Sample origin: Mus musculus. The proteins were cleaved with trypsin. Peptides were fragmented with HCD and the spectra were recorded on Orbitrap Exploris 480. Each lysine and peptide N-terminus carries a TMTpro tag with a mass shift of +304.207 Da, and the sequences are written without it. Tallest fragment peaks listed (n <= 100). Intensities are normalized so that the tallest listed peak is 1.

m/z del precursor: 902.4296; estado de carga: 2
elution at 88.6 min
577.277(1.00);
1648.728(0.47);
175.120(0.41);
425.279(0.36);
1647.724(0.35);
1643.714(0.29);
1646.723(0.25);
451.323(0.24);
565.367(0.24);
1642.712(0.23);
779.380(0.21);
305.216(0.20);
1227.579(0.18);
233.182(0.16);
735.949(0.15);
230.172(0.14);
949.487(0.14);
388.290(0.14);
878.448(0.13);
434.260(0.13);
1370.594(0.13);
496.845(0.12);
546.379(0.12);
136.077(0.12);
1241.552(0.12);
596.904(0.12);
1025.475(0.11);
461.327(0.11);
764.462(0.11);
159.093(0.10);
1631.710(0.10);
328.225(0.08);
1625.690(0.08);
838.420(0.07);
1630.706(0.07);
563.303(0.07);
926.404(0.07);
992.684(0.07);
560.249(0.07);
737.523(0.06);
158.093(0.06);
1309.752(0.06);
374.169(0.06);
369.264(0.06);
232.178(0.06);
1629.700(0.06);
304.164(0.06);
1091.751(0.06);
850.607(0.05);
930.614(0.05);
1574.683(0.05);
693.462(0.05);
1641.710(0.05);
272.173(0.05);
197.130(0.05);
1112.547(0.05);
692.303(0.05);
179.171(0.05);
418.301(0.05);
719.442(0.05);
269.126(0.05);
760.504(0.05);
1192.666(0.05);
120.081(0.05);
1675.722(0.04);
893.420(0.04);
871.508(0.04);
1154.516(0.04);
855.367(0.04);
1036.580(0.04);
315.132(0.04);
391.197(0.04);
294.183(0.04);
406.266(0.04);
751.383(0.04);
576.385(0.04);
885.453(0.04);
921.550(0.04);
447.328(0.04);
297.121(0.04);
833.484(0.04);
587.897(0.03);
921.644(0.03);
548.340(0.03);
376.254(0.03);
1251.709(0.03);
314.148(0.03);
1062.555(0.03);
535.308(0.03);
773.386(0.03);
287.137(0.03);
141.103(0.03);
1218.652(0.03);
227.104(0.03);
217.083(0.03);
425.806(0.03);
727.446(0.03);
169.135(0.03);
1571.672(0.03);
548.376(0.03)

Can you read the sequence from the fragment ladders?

For the precursor at m/z 902.4296 in charge state 2+, the neutral mass is 1802.845 Da.

The y-ion series, read from the C-terminus, with a start of 19.018 (water plus a proton):
y1 175.120: +156.102 = R
y2 304.164: +129.044 = E
y3 391.197: +87.033 = S
y4 577.277: +186.080 = W
y5 692.303: +115.026 = D
y6 855.367: +163.064 = Y
y7 926.404: +71.037 = A
y8 1025.475: +99.071 = V
y9 1154.516: +129.041 = E
y10 1241.552: +87.036 = S
y11 1370.594: +129.042 = E
From the final y ion to the whole peptide (MH+): 433.26 = E with the terminal +304.21

b series, read from the N-terminus, beginning at a proton (1.007):
b1 434.260: +433.253 = E with the terminal +304.21
b2 563.303: +129.043 = E
b4 779.380: +216.077 = a gap consistent with C + L/I, or D + T, or E + S
b5 878.448: +99.068 = V
b6 949.487: +71.039 = A
b7 1112.547: +163.060 = Y
b8 1227.579: +115.032 = D

The peptide EESEVAYDWSER is the match, with a theoretical mass of 1802.828 Da.

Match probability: 99%
Fragment matches: [(136.08, "imm(Y)"), (158.09, "y1-NH3"), (159.09, "imm(W)"), (175.12, "y1"), (287.14, "y2-NH3"), (304.16, "y2"), (305.22, "tag ion"), (374.17, "y3-NH3"), (391.20, "y3"), (406.27, "a1"), (434.26, "b1"), (535.31, "a2"), (560.25, "y4-NH3"), (563.30, "b2"), (577.28, "y4"), (692.30, "y5"), (751.38, "a4"), (779.38, "b4"), (855.37, "y6"), (878.45, "b5"), (893.42, "precursor-H2O++"), (926.40, "y7"), (949.49, "b6"), (1025.48, "y8"), (1112.55, "b7"), (1154.52, "y9"), (1227.58, "b8"), (1241.55, "y10"), (1370.59, "y11")]